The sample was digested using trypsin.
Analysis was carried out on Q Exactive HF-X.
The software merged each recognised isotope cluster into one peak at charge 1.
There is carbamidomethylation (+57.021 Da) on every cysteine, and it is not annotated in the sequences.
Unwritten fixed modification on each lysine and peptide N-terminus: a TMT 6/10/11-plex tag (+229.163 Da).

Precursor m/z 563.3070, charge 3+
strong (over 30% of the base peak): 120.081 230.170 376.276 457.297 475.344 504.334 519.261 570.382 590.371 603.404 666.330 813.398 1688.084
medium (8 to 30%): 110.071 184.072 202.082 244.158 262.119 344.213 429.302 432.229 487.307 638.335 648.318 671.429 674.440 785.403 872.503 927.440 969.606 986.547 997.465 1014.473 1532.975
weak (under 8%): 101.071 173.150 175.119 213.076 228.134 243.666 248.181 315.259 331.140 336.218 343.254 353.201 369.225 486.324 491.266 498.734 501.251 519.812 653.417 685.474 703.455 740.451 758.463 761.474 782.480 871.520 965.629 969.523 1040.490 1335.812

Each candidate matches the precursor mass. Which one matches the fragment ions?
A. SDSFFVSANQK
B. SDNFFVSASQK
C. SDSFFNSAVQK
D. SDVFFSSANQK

Candidate C. Match counts for b and y ions: 6 for A, 3 for B, 11 for C and 3 for D.

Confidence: 0.99
Annotated peaks: 376.276 = y1, 120.081 = imm(F), 666.330 = b4, 504.334 = y2, 230.170 = tag ion, 603.404 = y3, 813.398 = b5, 519.261 = b3, 638.335 = a4, 487.307 = y2-17, 432.229 = b2, 184.072 = int NS-18, 927.440 = b6, 785.403 = a5, 1014.473 = b7, 674.440 = y4, 262.119 = int FN, 244.158 = y2-17^2, 202.082 = int NS, 648.318 = b4-18, 486.324 = y2-18, 501.251 = b3-18, 101.071 = imm(Q), 761.474 = y5, 228.134 = int VQ, 491.266 = a3